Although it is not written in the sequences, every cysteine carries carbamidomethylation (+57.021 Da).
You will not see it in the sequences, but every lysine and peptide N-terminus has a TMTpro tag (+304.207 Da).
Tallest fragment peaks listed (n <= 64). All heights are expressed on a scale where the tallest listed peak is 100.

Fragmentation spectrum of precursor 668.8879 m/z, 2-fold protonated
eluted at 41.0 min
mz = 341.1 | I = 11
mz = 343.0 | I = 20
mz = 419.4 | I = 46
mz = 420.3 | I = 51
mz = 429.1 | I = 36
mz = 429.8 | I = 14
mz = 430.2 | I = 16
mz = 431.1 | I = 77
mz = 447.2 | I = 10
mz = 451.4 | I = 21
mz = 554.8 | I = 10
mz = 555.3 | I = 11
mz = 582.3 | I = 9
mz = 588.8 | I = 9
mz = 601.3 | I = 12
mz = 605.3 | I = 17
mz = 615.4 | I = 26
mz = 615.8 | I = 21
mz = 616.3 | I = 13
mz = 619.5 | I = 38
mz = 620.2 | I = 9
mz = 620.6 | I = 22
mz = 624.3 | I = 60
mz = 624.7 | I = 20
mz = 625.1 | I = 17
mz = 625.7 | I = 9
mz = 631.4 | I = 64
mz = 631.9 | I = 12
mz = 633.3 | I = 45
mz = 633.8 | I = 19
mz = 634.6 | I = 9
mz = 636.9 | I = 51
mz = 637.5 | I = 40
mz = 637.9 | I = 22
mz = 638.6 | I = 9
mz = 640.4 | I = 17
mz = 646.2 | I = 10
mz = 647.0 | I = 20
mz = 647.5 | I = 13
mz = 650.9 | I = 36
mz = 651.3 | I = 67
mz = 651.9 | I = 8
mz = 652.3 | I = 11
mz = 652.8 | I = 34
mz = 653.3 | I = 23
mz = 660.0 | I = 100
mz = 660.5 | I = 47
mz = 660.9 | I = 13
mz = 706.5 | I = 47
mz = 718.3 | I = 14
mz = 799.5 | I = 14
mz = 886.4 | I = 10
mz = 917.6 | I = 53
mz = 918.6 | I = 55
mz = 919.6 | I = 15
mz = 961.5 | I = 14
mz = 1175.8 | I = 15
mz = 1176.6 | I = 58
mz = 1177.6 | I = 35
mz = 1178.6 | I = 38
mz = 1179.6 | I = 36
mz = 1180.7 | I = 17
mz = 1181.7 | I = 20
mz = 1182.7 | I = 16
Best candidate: NPDSPAK [more likely than not, 75%]
Fragment matches: 419.4 -> b1, 451.4 -> y1, 619.5 -> y3, 631.4 -> b3, 660.0 -> prec-H2O++, 706.5 -> y4, 718.3 -> b4, 886.4 -> b6, 918.6 -> y6, 919.6 -> y6 M+1

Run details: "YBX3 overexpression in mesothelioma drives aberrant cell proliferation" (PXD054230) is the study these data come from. The material is from Homo sapiens. Digested with trypsin. For these measurements the instrument was Orbitrap Fusion Lumos and fragmentation was done by CID. Fragments were measured at unit resolution, so match them within 0.5 m/z.